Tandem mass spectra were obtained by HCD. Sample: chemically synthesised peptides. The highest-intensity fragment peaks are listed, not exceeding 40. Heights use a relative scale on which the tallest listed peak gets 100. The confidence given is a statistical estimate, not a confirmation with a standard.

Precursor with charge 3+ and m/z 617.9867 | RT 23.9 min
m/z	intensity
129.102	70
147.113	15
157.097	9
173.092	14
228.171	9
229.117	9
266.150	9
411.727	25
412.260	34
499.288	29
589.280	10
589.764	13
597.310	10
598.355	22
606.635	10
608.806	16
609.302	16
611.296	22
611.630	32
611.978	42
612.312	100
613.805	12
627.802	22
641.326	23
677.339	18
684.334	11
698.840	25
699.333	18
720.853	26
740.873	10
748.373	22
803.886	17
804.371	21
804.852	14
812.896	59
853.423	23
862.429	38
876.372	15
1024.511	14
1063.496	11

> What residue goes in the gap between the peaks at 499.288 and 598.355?
Gap 99.067: valine (V), residue mass 99.068.

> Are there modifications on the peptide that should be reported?
Modifications to report: none.

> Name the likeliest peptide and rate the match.
1) KVEVDGSLSDSHVSPPAK: confident

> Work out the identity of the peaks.
y1+ 147.113
y4+ 412.260
y5+ 499.288
y6+ 598.355
y8++ 411.727
y10+ 1024.511
y13++ 641.326
y14++ 698.840
y15++ 748.373
y16++ 812.896
y17++ 862.429
b2+ 228.171
b12++ 627.802
b13++ 677.339
b14++ 720.853
b17++ 853.423
y1-H2O+ 129.102
y16-H2O++ 803.886
precursor-H2O+++ 611.978
precursor-NH3+++ 612.312
internal-VE 229.117
internal-PPA 266.150